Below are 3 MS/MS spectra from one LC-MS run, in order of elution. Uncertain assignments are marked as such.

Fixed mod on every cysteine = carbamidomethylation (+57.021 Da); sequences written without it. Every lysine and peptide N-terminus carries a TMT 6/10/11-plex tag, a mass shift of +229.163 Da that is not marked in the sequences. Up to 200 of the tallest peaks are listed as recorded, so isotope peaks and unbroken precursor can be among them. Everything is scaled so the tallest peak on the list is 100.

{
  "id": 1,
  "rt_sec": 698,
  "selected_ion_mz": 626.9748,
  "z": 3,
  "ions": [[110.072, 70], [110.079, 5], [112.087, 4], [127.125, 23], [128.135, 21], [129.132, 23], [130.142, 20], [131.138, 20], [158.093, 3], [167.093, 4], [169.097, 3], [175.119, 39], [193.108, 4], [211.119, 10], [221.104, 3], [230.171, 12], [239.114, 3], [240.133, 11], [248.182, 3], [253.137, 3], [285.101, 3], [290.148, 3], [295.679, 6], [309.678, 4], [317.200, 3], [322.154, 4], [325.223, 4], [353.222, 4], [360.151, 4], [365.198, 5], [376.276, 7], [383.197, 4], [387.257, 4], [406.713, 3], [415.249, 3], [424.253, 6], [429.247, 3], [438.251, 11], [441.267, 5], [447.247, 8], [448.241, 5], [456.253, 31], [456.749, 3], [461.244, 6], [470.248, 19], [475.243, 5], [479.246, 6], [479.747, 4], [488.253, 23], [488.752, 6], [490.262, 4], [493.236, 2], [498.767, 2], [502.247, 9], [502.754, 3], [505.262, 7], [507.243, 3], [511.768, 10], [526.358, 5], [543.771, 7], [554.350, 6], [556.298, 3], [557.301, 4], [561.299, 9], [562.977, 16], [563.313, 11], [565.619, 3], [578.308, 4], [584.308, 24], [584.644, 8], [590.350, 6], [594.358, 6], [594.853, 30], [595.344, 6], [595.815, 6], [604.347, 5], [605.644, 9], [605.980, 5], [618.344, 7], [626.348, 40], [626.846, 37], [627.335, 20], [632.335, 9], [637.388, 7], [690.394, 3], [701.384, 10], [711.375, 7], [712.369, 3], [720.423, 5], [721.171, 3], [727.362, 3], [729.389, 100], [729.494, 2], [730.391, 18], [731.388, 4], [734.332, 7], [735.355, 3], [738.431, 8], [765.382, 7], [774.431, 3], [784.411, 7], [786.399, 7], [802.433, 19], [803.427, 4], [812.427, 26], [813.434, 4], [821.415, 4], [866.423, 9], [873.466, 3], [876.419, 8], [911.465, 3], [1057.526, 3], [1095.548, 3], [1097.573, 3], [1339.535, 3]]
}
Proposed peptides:
1) M[Dioxidation]QIMTHM[Oxidation]PAAISDR 60%
2) MQIM[Dioxidation]THM[Oxidation]PAAISDR 30%
Observed mass: 1877.903 Da
Assigned peaks, assuming the first: 110.072 is immonium H, 112.087 is immonium R-NH3, 127.125 is reporter ion, 128.135 is reporter ion, 129.132 is reporter ion, 130.142 is reporter ion, 131.138 is reporter ion, 158.093 is y1-NH3, 175.119 is y1, 230.171 is intact tag, 240.133 is PAA internal, 290.148 is y2, 360.151 is y3-NH3, 365.198 is y7(2+), 475.243 is y9-CH4SO(2+), 490.262 is y4, 502.247 is b6(2+), 502.754 is b6(2+) isotope, 507.243 is y9(2+), 561.299 is y5, 605.644 is precursor-CH4SO(3+), 605.980 is precursor-CH4SO(3+) isotope, 632.335 is y6, 711.375 is y7-H2O, 712.369 is y7-NH3, 729.389 is y7, 730.391 is y7 isotope, 765.382 is b4, 812.427 is y8-CH4SO, 813.434 is y8-CH4SO isotope, 866.423 is b5, 876.419 is y8

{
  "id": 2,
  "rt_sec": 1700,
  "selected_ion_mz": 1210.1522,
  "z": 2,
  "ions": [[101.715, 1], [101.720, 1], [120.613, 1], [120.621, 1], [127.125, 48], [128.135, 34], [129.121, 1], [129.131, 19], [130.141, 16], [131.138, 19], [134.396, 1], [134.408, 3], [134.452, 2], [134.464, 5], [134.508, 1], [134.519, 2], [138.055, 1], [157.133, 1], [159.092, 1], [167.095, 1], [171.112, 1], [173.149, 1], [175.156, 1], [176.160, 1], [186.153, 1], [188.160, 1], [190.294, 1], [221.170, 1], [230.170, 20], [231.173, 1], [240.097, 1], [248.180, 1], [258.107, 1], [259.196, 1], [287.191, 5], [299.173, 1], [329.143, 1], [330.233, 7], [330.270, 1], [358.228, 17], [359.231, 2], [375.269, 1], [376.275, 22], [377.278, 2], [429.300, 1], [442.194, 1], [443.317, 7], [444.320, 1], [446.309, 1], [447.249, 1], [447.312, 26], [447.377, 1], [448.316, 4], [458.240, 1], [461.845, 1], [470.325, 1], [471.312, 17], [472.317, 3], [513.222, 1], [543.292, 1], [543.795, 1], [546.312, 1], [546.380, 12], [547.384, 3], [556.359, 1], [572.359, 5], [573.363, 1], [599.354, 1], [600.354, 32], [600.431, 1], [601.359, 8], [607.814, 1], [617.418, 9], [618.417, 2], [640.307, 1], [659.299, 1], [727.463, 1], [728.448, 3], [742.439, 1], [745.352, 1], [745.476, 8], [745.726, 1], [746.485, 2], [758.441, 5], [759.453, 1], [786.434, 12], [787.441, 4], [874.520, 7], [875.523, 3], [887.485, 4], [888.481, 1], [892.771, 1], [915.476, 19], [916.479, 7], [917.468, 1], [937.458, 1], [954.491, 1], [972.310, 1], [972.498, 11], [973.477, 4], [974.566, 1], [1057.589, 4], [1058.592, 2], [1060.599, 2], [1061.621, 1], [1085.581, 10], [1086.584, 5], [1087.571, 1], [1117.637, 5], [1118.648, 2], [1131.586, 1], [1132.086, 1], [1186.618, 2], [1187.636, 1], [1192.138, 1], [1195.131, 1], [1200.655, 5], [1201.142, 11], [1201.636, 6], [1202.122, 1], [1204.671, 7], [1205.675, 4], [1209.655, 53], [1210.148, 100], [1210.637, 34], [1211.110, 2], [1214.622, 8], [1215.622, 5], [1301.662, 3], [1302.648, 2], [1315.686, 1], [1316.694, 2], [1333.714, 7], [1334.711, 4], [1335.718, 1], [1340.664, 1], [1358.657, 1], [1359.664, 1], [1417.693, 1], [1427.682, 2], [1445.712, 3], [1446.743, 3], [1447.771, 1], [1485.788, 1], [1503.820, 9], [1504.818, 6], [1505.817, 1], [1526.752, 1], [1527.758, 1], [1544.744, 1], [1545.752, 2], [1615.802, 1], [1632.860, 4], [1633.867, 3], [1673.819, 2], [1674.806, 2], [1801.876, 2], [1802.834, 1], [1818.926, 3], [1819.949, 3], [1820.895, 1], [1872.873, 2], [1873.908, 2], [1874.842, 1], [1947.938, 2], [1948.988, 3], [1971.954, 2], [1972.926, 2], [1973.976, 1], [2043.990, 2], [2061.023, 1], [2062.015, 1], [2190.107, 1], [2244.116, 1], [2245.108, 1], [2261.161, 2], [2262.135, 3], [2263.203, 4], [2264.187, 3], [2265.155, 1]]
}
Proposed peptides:
1) GAIEWEGIESGSVEQAVAK at M+1 99%
Modified residues: only the fixed ones
Formula: C101[13C]8H174N24[15N]2O35
Share of listed intensity explained: 82%
Observed mass: 2418.290 Da (M+1 peak)
Assigned peaks: 127.125 is reporter ion, 128.135 is reporter ion, 129.131 is reporter ion, 130.141 is reporter ion, 131.138 is reporter ion, 159.092 is immonium W, 171.112 is GI internal, 230.170 is intact tag, 231.173 is intact tag isotope, 240.097 is EQ-H2O internal, 258.107 is EQ internal, 259.196 is a1, 287.191 is b1, 299.173 is QAV internal, 329.143 is EQA internal, 330.233 is a2, 358.228 is b2, 359.231 is b2 isotope, 376.275 is y1, 377.278 is y1 isotope, 429.300 is y2-H2O, 443.317 is a3, 444.320 is a3 isotope, 447.312 is y2, 448.316 is y2 isotope, 471.312 is b3, 472.317 is b3 isotope, 546.380 is y3, 547.384 is y3 isotope, 572.359 is a4, 573.363 is a4 isotope, 600.354 is b4, 601.359 is b4 isotope, 617.418 is y4, 618.417 is y4 isotope, 728.448 is y5-NH3, 745.476 is y5, 746.485 is y5 isotope, 758.441 is a5, 786.434 is b5, 787.441 is b5 isotope, 874.520 is y6, 875.523 is y6 isotope, 887.485 is a6, 888.481 is a6 isotope, 915.476 is b6, 916.479 is b6 isotope, 954.491 is b7-H2O, 972.498 is b7, 1057.589 is a8, 1058.592 is a8 isotope, 1085.581 is b8, 1086.584 is b8 isotope, 1117.637 is y9, 1118.648 is y9 isotope, 1201.142 is precursor-NH3(2+), 1201.636 is precursor-NH3(2+) isotope, 1204.671 is y10, 1205.675 is y10 isotope, 1209.655 is precursor(2+), 1210.148 is precursor(2+) isotope, 1214.622 is b9, 1215.622 is b9 isotope, 1301.662 is b10, 1316.694 is y11-NH3, 1333.714 is y11, 1334.711 is y11 isotope, 1335.718 is y11 2nd isotope, 1340.664 is b11-H2O, 1445.712 is b12, 1503.820 is y13, 1504.818 is y13 isotope, 1505.817 is y13 2nd isotope, 1526.752 is b13-H2O, 1527.758 is b13-H2O isotope, 1632.860 is y14, 1633.867 is y14 isotope, 1673.819 is b14, 1801.876 is b15, 1818.926 is y15

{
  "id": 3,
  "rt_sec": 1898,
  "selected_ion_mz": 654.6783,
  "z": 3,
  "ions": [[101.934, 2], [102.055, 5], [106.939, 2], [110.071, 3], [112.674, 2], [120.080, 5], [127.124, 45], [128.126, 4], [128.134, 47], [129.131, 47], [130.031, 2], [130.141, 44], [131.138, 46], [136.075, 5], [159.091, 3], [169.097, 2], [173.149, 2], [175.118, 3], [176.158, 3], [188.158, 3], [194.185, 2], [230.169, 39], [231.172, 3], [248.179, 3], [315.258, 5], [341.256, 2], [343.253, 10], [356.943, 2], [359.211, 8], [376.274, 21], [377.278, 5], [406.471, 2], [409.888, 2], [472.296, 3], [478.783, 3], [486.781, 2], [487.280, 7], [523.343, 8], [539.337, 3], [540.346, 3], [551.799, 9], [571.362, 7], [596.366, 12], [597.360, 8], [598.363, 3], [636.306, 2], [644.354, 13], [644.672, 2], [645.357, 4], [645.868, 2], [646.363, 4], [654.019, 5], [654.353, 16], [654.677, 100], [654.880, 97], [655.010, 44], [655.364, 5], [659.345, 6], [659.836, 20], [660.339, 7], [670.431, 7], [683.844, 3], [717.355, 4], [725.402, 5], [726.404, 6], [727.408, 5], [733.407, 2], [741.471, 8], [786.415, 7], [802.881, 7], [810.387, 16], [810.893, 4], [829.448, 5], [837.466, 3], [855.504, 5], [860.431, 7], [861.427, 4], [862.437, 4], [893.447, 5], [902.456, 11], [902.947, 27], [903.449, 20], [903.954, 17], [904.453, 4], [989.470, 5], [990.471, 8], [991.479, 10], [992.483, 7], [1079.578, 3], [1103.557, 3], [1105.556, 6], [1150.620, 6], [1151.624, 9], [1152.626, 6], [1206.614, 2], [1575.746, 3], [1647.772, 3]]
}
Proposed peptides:
1) IWDSEELLEGYK plus a sodium ion in place of a proton (+21.982 Da), site not determined 90%
Observed mass: 1961.013 Da
Assigned peaks: 102.055 is immonium E, 127.124 is reporter ion, 128.126 is reporter ion, 128.134 is reporter ion, 129.131 is reporter ion, 130.141 is reporter ion, 131.138 is reporter ion, 136.075 is immonium Y, 159.091 is immonium W, 230.169 is intact tag, 231.172 is intact tag isotope, 315.258 is a1, 343.253 is b1, 376.274 is y1, 377.278 is y1 isotope, 487.280 is y6(2+), 539.337 is y2, 551.799 is y7(2+), 644.354 is b3, 645.357 is b3 isotope, 654.677 is precursor(3+), 655.010 is precursor(3+) isotope, 659.836 is y9(2+), 660.339 is y9(2+) isotope, 717.355 is y10(2+), 810.387 is y11(2+), 810.893 is y11(2+) isotope, 860.431 is b5, 861.427 is b5 isotope, 862.437 is b5 2nd isotope, 989.470 is b6

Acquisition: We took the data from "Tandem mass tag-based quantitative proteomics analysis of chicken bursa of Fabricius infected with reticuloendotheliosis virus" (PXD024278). The sample under study is from Gallus gallus. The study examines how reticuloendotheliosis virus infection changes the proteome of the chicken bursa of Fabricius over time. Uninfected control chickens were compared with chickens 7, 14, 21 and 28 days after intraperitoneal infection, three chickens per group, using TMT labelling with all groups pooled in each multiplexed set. Experimental condition: strain: specific-pathogen-free chicken; material: bursa of Fabricius; fraction: 8. The proteins had been digested by trypsin. Recorded with HCD fragmentation (instrument: Q Exactive Plus).